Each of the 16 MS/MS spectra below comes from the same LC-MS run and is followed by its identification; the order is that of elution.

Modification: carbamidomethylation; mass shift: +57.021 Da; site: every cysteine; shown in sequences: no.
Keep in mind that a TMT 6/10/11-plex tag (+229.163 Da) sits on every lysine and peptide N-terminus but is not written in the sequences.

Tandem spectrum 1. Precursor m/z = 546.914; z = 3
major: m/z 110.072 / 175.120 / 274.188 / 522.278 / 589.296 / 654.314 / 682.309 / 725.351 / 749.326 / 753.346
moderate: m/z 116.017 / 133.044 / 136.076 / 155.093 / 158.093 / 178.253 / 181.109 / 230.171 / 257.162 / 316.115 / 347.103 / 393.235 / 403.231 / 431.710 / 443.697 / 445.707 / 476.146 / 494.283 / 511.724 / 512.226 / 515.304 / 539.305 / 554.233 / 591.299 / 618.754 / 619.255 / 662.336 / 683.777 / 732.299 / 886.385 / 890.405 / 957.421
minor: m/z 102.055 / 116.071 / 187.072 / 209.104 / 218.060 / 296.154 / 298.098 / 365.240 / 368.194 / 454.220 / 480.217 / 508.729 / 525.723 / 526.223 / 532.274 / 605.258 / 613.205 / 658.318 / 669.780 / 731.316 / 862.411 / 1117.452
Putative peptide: YECAHCGEEVR
Reliability: firm, 99%
Marked peaks:
mz,ion
175.120,y1
274.188,y2
403.231,y3
532.274,y4
589.296,y5
749.326,y6
886.385,y7
443.697,y7²⁺
957.421,y8
1117.452,y9
393.235,b1
522.278,b2
682.309,b3
753.346,b4
890.405,b5
445.707,b5²⁺
525.723,b6²⁺
554.233,b7²⁺
618.754,b8²⁺
158.093,y1-NH3
257.162,y2-NH3
731.316,y6-H2O
732.299,y6-NH3
365.240,a1
494.283,a2
654.314,a3
725.351,a4
862.411,a5
181.109,int. AH-CO
187.072,int. GE
209.104,int. AH
218.060,int. CG
298.098,int. HC
316.115,int. GEE
347.103,int. CGE
476.146,int. CGEE
102.055,immonium E
110.072,immonium H
133.044,immonium C(cam)
136.076,immonium Y
230.171,intact tag
526.223,b6²⁺ isotope

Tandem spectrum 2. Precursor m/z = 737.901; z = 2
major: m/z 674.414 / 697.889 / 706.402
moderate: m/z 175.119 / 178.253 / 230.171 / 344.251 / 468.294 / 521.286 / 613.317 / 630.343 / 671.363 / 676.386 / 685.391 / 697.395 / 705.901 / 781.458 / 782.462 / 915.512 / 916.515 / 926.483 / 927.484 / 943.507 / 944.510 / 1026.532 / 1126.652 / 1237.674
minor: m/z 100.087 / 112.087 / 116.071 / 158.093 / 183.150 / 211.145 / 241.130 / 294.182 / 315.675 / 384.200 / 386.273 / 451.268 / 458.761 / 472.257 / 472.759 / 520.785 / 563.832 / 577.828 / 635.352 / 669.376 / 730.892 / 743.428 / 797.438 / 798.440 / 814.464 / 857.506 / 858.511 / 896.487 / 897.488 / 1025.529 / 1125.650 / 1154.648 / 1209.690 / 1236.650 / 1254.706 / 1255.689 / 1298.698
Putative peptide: REDLAEPLM[Oxidation]R
Reliability: good, 90%
Marked peaks:
mz,ion
175.119,y1
386.273,b1
630.343,b3
743.428,b4
814.464,b5
943.507,b6
472.257,b6²⁺
520.785,b7²⁺
158.093,y1-NH3
468.294,y4-CH4SO
781.458,y7-CH4SO
896.487,y8-CH4SO
1025.529,y9-CH4SO
613.317,b3-NH3
797.438,b5-NH3
926.483,b6-NH3
915.512,a6
705.901,p-CH4SO²⁺
112.087,immonium R-NH3
230.171,intact tag
927.484,b6-NH3 isotope

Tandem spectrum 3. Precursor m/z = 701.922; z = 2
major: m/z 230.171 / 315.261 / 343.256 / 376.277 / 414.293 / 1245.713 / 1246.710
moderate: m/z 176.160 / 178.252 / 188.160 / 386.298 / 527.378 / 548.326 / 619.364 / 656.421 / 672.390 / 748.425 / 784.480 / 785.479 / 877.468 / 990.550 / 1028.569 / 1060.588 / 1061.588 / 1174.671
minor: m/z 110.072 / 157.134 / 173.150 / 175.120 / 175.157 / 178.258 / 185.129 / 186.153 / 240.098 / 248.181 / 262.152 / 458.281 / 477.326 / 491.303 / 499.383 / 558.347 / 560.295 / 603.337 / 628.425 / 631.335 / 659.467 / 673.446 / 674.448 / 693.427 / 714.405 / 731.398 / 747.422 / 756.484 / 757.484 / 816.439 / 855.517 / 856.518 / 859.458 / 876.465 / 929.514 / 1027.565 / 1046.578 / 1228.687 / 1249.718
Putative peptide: IALEQAGDK
Reliability: firm, 99%
Marked peaks:
mz,ion
376.277,y1
491.303,y2
548.326,y3
619.364,y4
747.422,y5
876.465,y6
1060.588,y8
343.256,b1
414.293,b2
527.378,b3
656.421,b4
784.480,b5
855.517,b6
1027.565,b8
315.261,a1
386.298,a2
499.383,a3
628.425,a4
756.484,a5
230.171,intact tag

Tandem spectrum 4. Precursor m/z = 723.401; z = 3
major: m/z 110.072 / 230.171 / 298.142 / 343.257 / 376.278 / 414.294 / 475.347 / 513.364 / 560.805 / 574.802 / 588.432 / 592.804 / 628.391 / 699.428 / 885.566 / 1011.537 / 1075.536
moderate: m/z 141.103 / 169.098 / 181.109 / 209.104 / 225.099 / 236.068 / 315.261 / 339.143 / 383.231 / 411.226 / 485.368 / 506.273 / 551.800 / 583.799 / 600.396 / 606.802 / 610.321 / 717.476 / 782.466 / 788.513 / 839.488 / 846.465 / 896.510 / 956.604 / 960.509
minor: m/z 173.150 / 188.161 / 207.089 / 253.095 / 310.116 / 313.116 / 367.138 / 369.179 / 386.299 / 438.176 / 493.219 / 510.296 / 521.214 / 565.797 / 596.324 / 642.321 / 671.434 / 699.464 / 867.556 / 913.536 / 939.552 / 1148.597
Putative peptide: IAVDAM[Oxidation]GGDHAPAEIVK
Reliability: firm, 99%
Marked peaks:
mz,ion
376.278,y1
475.347,y2
588.432,y3
717.476,y4
788.513,y5
885.566,y6
956.604,y7
343.257,b1
414.294,b2
513.364,b3
628.391,b4
699.428,b5
846.465,b6
960.509,b8
1075.536,b9
606.802,b10²⁺
642.321,b11²⁺
699.464,y4-H2O
867.556,y6-H2O
782.466,b6-CH4SO
839.488,b7-CH4SO
896.510,b8-CH4SO
1011.537,b9-CH4SO
1148.597,b10-CH4SO
315.261,a1
386.299,a2
485.368,a3
600.396,a4
671.434,a5
141.103,int. AP-CO
169.098,int. AP
181.109,int. HA-CO
209.104,int. HA
225.099,int. DH-CO
253.095,int. DH
298.142,int. PAE
310.116,int. GDH
367.138,int. GGDH
369.179,int. APAE
411.226,int. PAEI
510.296,int. PAEIV
110.072,immonium H
230.171,intact tag

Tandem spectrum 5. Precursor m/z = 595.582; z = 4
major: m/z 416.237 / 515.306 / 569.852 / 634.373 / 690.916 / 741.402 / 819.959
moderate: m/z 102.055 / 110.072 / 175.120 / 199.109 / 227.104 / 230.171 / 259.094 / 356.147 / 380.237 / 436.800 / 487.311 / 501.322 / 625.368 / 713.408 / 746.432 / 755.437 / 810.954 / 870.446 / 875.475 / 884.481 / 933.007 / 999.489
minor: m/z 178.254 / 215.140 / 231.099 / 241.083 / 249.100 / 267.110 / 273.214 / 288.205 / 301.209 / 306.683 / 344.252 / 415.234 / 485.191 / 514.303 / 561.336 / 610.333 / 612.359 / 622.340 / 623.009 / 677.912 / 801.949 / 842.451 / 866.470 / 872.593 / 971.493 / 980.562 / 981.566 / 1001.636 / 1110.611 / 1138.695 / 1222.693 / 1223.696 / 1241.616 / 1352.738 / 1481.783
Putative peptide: ADVPEEELEHEKNILR
Reliability: firm, 99%
Marked peaks:
mz,ion
175.120,y1
288.205,y2
872.593,y5
436.800,y5²⁺
1001.636,y6
501.322,y6²⁺
1138.695,y7
569.852,y7²⁺
380.237,y7³⁺
634.373,y8²⁺
690.916,y9²⁺
755.437,y10²⁺
819.959,y11²⁺
884.481,y12²⁺
933.007,y13²⁺
301.209,b1
416.237,b2
515.306,b3
612.359,b4
741.402,b5
870.446,b6
999.489,b7
1241.616,b9
561.336,y7-NH3²⁺
625.368,y8-H2O²⁺
746.432,y10-H2O²⁺
810.954,y11-H2O²⁺
875.475,y12-H2O²⁺
273.214,a1
487.311,a3
713.408,a5
842.451,a6
971.493,a7
199.109,int. PE-CO
227.104,int. PE
231.099,int. EE-CO
241.083,int. EE-H2O
249.100,int. EH-H2O
259.094,int. EE
267.110,int. EH
356.147,int. PEE
485.191,int. PEEE
102.055,immonium E
110.072,immonium H
230.171,intact tag

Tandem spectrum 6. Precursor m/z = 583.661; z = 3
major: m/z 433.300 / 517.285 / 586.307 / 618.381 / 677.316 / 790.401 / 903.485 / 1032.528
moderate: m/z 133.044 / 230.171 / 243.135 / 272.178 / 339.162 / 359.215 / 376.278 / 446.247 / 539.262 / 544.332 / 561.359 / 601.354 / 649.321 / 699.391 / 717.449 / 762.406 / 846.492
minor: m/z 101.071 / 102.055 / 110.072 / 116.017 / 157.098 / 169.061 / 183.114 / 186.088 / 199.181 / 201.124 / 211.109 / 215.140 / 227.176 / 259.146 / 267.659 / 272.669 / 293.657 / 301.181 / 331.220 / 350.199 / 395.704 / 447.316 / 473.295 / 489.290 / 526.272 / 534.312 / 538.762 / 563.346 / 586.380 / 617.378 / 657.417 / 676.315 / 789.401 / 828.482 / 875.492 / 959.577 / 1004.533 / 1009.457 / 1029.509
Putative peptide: ESACILEVGQGK
Reliability: firm, 99%
Marked peaks:
mz,ion
376.278,y1
433.300,y2
561.359,y3
618.381,y4
717.449,y5
846.492,y6
959.577,y7
359.215,b1
446.247,b2
517.285,b3
677.316,b4
790.401,b5
903.485,b6
1032.528,b7
544.332,y3-NH3
272.669,y3-NH3²⁺
601.354,y4-NH3
301.181,y4-NH3²⁺
828.482,y6-H2O
331.220,a1
489.290,a3
649.321,a4
762.406,a5
875.492,a6
1004.533,a7
157.098,int. VG
186.088,int. GQ
199.181,int. IL-CO
215.140,int. LE-CO
227.176,int. IL
243.135,int. LE
101.071,immonium Q
102.055,immonium E
133.044,immonium C(cam)
230.171,intact tag

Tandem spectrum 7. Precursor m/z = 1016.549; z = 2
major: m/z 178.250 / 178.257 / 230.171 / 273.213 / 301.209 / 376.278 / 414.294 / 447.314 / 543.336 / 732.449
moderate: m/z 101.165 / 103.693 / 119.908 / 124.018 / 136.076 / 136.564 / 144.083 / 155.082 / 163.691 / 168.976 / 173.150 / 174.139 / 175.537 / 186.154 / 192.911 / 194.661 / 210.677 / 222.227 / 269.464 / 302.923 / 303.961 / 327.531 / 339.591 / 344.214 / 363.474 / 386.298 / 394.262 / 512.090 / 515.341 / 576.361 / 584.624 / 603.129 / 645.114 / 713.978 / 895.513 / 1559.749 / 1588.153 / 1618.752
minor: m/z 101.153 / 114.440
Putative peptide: ALEPGYNYYGVEAK
Reliability: firm, 99%
Marked peaks:
mz,ion
376.278,y1
447.314,y2
576.361,y3
732.449,y5
895.513,y6
301.209,b1
414.294,b2
543.336,b3
273.213,a1
386.298,a2
515.341,a3
136.076,immonium Y
230.171,intact tag

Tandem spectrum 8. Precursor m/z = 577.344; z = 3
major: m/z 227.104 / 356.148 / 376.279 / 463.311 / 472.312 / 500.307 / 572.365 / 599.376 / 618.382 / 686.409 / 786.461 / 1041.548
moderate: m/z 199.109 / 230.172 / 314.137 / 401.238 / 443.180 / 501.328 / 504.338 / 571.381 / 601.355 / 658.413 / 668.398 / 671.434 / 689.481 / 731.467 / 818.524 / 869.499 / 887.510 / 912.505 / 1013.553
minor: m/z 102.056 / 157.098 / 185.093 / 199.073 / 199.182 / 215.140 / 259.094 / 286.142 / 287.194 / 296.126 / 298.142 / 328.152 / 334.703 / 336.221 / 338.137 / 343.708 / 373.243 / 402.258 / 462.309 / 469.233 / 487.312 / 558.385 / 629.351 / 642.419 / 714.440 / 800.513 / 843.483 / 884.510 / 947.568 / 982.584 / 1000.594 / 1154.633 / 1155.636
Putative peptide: GNVVSPEEIISK
Reliability: firm, 99%
Marked peaks:
mz,ion
376.279,y1
463.311,y2
689.481,y4
818.524,y5
947.568,y6
287.194,b1
401.238,b2
500.307,b3
599.376,b4
686.409,b5
912.505,b7
1041.548,b8
1154.633,b9
558.385,y3-H2O
800.513,y5-H2O
668.398,b5-H2O
373.243,a2
472.312,a3
571.381,a4
658.413,a5
884.510,a7
1013.553,a8
157.098,int. SP-CO
185.093,int. SP
199.109,int. PE-CO
227.104,int. PE
259.094,int. EE
296.126,int. SPE-H2O
314.137,int. SPE
338.137,int. PEE-H2O
356.148,int. PEE
443.180,int. SPEE
469.233,int. PEEI
102.056,immonium E
230.172,intact tag
1155.636,b9 isotope

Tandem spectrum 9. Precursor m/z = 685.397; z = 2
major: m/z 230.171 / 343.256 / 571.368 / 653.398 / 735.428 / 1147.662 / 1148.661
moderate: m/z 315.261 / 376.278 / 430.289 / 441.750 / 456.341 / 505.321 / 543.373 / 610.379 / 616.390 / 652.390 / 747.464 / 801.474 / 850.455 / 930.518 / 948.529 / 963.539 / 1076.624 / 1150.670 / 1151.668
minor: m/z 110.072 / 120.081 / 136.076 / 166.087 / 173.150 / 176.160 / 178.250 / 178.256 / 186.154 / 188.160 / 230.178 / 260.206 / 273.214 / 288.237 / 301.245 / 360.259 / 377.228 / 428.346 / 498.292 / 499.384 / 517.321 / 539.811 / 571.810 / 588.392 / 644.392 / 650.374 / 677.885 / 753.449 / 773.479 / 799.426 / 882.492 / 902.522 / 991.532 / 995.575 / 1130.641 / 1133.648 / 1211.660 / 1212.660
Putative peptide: LLDM[Oxidation]FEK
Reliability: firm, 99%
Marked peaks:
mz,ion
376.278,y1
505.321,y2
652.390,y3
799.426,y4
343.256,b1
456.341,b2
571.368,b3
735.428,y4-CH4SO
850.455,y5-CH4SO
963.539,y6-CH4SO
801.474,b5-CH4SO
930.518,b6-CH4SO
315.261,a1
428.346,a2
543.373,a3
653.398,p-CH4SO²⁺
120.081,immonium F
230.171,intact tag

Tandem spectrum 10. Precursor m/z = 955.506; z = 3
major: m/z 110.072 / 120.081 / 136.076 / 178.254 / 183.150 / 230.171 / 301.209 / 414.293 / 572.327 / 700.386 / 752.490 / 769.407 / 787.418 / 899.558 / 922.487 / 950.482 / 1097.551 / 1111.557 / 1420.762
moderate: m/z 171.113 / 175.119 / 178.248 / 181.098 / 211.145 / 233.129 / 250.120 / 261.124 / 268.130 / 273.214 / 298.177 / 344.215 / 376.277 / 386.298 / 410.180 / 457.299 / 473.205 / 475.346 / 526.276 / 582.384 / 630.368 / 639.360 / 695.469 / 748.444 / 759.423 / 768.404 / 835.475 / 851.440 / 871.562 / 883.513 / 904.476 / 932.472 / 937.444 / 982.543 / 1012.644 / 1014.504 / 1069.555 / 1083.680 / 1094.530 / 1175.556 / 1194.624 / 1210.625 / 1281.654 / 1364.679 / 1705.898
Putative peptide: AIPAIGFIAHM[Oxidation]DTSPDFSGTDVK
Reliability: firm, 99%
Marked peaks:
mz,ion
376.277,y1
475.346,y2
748.444,y5
835.475,y6
982.543,y7
1194.624,y9
1281.654,y10
301.209,b1
414.293,b2
582.384,b4
695.469,b5
752.490,b6
899.558,b7
1012.644,b8
1083.680,b9
273.214,a1
386.298,a2
871.562,a7
110.072,immonium H
120.081,immonium F
230.171,intact tag

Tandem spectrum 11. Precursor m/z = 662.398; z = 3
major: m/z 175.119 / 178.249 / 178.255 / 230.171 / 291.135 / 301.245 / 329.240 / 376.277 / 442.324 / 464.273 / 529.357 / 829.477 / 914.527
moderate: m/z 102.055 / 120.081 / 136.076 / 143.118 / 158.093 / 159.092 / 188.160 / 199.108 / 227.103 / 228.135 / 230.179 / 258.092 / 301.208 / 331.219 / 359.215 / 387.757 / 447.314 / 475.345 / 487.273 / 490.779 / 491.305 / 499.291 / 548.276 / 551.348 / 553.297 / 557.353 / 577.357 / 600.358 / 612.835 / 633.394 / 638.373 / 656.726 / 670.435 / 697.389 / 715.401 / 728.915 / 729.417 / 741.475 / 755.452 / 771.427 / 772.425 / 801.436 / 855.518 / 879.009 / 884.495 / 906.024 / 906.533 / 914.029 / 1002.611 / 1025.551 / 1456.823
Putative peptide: VISPEEVVEKLER
Reliability: firm, 99%
Marked peaks:
mz,ion
175.119,y1
387.757,y4²⁺
1002.611,y6
551.348,y7²⁺
1456.823,y10
728.915,y10²⁺
772.425,y11²⁺
329.240,b1
442.324,b2
529.357,b3
755.452,b5
884.495,b6
906.024,b12²⁺
158.093,y1-NH3
301.245,a1
656.726,p-NH3³⁺
102.055,immonium E
230.171,intact tag
729.417,y10²⁺ isotope
906.533,b12²⁺ isotope

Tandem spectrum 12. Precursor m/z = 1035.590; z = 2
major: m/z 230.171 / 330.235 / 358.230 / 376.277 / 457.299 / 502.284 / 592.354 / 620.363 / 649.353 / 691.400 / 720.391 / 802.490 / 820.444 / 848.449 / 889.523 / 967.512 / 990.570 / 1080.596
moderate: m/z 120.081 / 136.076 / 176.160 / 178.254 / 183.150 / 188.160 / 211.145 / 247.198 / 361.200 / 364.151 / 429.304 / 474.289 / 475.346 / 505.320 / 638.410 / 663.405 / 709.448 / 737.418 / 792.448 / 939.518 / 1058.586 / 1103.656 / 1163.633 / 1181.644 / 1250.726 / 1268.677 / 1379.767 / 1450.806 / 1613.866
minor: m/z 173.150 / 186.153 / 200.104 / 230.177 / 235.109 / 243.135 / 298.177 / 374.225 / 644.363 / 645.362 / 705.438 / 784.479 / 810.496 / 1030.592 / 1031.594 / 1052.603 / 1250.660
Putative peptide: QVYAEFLTSPLSEK
Reliability: firm, 99%
Marked peaks:
mz,ion
376.277,y1
505.320,y2
592.354,y3
705.438,y4
802.490,y5
889.523,y6
990.570,y7
1103.656,y8
1250.726,y9
1379.767,y10
1450.806,y11
1613.866,y12
358.230,b1
457.299,b2
620.363,b3
691.400,b4
820.444,b5
967.512,b6
1080.596,b7
1181.644,b8
1268.677,b9
784.479,y5-H2O
1163.633,b8-H2O
1250.660,b9-H2O
330.235,a1
429.304,a2
663.405,a4
792.448,a5
939.518,a6
1052.603,a7
183.150,int. PL-CO
211.145,int. PL
235.109,int. YA
298.177,int. SPL
364.151,int. YAE
120.081,immonium F
136.076,immonium Y
230.171,intact tag

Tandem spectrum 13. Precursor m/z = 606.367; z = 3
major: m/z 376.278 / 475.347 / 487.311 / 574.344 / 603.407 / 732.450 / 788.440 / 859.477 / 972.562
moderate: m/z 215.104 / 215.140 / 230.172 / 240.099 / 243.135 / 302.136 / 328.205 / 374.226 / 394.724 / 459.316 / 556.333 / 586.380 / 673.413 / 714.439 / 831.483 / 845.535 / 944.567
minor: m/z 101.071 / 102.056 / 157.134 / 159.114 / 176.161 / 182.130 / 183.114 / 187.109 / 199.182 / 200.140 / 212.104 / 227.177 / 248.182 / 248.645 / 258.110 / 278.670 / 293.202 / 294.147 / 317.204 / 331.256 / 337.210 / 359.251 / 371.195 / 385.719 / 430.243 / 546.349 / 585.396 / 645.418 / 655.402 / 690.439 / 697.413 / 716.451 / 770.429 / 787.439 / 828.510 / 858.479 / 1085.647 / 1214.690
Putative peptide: SGISVDAIIEQVK
Reliability: firm, 99%
Marked peaks:
mz,ion
376.278,y1
475.347,y2
603.407,y3
732.450,y4
845.535,y5
317.204,b1
374.226,b2
487.311,b3
574.344,b4
673.413,b5
788.440,b6
859.477,b7
972.562,b8
1085.647,b9
1214.690,b10
359.251,y1-NH3
585.396,y3-H2O
586.380,y3-NH3
714.439,y4-H2O
828.510,y5-NH3
556.333,b4-H2O
655.402,b5-H2O
770.429,b6-H2O
459.316,a3
546.349,a4
645.418,a5
831.483,a7
944.567,a8
159.114,int. SV-CO
187.109,int. SV
199.182,int. II-CO
215.104,int. VD
215.140,int. IE-CO
227.177,int. II
240.099,int. EQ-H2O
243.135,int. IE
258.110,int. EQ
302.136,int. SVD
371.195,int. IEQ
101.071,immonium Q
102.056,immonium E
230.172,intact tag

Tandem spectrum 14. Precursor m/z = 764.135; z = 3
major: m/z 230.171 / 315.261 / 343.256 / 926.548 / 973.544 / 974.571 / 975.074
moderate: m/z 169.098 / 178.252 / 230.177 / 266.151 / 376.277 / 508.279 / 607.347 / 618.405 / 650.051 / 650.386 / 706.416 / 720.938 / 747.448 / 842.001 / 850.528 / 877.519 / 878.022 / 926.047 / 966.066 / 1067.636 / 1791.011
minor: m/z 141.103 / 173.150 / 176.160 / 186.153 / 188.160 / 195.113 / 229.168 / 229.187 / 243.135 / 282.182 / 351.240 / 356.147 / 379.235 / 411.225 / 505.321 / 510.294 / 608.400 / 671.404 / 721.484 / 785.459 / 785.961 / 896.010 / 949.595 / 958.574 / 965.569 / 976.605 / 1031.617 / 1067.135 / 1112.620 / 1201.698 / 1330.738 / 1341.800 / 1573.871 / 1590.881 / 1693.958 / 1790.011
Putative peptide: IPPALEVVIRPEELEK
Reliability: firm, 99%
Marked peaks:
mz,ion
376.277,y1
505.321,y2
618.405,y3
747.448,y4
973.544,y6
1341.800,y9
671.404,y9²⁺
720.938,y10²⁺
785.459,y11²⁺
842.001,y12²⁺
877.519,y13²⁺
926.047,y14²⁺
974.571,y15²⁺
650.051,y15³⁺
343.256,b1
608.400,b4
721.484,b5
850.528,b6
949.595,b7
1112.620,y7-NH3
965.569,y15-H2O²⁺
966.066,y15-NH3²⁺
315.261,a1
141.103,int. PA-CO
169.098,int. PA
195.113,int. PP
243.135,int. LE
266.151,int. PPA
282.182,int. PAL
356.147,int. PEE
379.235,int. PPAL
411.225,int. PALE
508.279,int. PPALE
510.294,int. PALEV
607.347,int. PPALEV
230.171,intact tag
650.386,y15³⁺ isotope
785.961,y11²⁺ isotope
878.022,y13²⁺ isotope
926.548,y14²⁺ isotope
975.074,y15²⁺ isotope

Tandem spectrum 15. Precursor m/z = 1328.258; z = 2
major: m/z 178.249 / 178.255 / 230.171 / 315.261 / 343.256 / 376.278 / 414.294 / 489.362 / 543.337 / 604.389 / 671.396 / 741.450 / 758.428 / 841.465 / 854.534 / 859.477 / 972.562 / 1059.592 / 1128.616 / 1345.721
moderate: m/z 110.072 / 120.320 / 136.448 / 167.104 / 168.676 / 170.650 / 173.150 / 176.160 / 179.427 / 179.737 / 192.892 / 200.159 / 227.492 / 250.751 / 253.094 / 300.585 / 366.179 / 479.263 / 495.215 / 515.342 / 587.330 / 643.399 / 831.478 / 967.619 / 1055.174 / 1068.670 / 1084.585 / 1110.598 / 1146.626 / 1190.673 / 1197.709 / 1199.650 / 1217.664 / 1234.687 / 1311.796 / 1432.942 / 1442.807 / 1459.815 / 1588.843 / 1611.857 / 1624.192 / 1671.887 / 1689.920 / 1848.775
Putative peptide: LAEQSTLSSAQIETIIHDIK
Reliability: firm, 99%
Marked peaks:
mz,ion
376.278,y1
489.362,y2
604.389,y3
741.450,y4
854.534,y5
967.619,y6
1068.670,y7
1197.709,y8
343.256,b1
414.294,b2
543.337,b3
671.396,b4
758.428,b5
859.477,b6
972.562,b7
1059.592,b8
1146.626,b9
1217.664,b10
1345.721,b11
841.465,b6-H2O
1128.616,b9-H2O
1199.650,b10-H2O
1671.887,b14-NH3
315.261,a1
515.342,a3
643.399,a4
831.478,a6
253.094,int. HD
366.179,int. IHD
479.263,int. IIHD
110.072,immonium H
230.171,intact tag

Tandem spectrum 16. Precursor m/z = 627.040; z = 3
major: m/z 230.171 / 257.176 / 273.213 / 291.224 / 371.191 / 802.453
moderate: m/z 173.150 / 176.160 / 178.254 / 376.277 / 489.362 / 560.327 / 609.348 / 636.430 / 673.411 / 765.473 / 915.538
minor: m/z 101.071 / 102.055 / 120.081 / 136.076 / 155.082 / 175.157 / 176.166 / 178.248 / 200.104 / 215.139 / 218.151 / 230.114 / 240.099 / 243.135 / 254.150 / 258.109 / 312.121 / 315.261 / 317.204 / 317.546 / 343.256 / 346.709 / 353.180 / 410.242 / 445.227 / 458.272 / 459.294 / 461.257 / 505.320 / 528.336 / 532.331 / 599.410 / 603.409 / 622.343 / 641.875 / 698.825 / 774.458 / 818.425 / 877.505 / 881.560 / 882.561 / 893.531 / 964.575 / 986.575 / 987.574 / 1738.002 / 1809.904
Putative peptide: SSGVIEIAQEFLK
Reliability: firm, 99%
Marked peaks:
mz,ion
376.277,y1
489.362,y2
636.430,y3
765.473,y4
893.531,y5
964.575,y6
317.204,b1
461.257,b3
560.327,b4
673.411,b5
802.453,b6
915.538,b7
986.575,b8
532.331,a4
774.458,a6
101.071,immonium Q
102.055,immonium E
120.081,immonium F
230.171,intact tag
987.574,b8 isotope

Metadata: Organism: Desulfitobacterium hafniense DCB-2. Experimental condition: strain: DCB-2; material: cells; extract: OFF-Gel peptide fraction; fraction: 02. Protease used: trypsin. Fragmentation was carried out by HCD, with Orbitrap Fusion Lumos as the instrument.